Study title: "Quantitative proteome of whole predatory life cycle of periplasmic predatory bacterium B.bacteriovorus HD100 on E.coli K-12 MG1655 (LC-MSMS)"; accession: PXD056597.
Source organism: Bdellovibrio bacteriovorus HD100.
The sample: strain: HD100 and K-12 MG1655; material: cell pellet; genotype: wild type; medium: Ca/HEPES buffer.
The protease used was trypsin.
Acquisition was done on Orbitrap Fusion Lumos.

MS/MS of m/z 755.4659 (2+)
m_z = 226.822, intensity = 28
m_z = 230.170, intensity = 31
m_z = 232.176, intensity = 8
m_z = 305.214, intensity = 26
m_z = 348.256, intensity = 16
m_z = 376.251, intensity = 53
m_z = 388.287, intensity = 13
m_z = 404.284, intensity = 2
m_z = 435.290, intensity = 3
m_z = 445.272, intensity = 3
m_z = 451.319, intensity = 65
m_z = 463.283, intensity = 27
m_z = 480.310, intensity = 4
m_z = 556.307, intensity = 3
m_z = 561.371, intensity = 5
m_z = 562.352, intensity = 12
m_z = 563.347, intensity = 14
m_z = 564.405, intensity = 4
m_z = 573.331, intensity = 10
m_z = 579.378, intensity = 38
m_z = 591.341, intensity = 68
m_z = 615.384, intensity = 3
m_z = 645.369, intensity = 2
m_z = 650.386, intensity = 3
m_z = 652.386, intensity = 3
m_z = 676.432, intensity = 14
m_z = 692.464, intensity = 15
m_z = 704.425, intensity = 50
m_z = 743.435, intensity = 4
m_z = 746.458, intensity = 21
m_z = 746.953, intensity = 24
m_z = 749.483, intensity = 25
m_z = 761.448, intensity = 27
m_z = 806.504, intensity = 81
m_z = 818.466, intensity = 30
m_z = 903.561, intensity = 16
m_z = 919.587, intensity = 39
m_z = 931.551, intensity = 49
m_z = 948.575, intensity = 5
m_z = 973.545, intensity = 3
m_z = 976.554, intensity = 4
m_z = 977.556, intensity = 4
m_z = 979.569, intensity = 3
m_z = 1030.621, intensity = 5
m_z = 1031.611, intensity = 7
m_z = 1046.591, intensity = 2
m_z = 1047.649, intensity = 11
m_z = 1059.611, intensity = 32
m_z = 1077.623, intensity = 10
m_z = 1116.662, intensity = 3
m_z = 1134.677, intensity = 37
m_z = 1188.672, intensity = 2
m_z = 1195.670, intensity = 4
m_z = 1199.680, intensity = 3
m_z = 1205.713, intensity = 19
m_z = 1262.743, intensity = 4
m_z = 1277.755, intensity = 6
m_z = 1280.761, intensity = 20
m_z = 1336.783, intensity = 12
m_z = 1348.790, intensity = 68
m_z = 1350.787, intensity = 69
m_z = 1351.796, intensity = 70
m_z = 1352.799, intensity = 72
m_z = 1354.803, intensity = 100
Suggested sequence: [+304.2071]-ASQLGGLQK[+304.2071]
Conf.: 0.99
Modifications: a TMTpro tag on the N-terminus and a TMTpro tag on K9; Calculated mass: 1508.9172 Da; Precursor mass error: +0.0 ppm; Protein: Fused isobutyryl-CoA mutase (icmF, Q6MLZ8); Protein positions: 457-465; Protein's organism: Bdellovibrio bacteriovorus; Observed mass: 1508.917 Da
Marked peaks: 305.214 is tag ion; 348.256 is a(1); 376.251 is b(1); 435.290 is a(2); 445.272 is b(2)-H2O; 451.319 is y(1); 463.283 is b(2); 561.371 is y(2)-H2O; 562.352 is y(2)-NH3; 563.347 is a(3); 573.331 is b(3)-H2O; 579.378 is y(2); 591.341 is b(3); 676.432 is a(4); 692.464 is y(3); 704.425 is b(4); 743.435 is b(5)-H2O; 746.458 is prec-H2O 2+; 746.953 is prec-NH3 2+; 749.483 is y(4); 761.448 is b(5); 806.504 is y(5); 818.466 is b(6); 903.561 is a(7); 919.587 is y(6); 931.551 is b(7); 1030.621 is y(7)-NH3; 1031.611 is a(8); 1047.649 is y(7); 1059.611 is b(8); 1116.662 is y(8)-H2O; 1134.677 is y(8)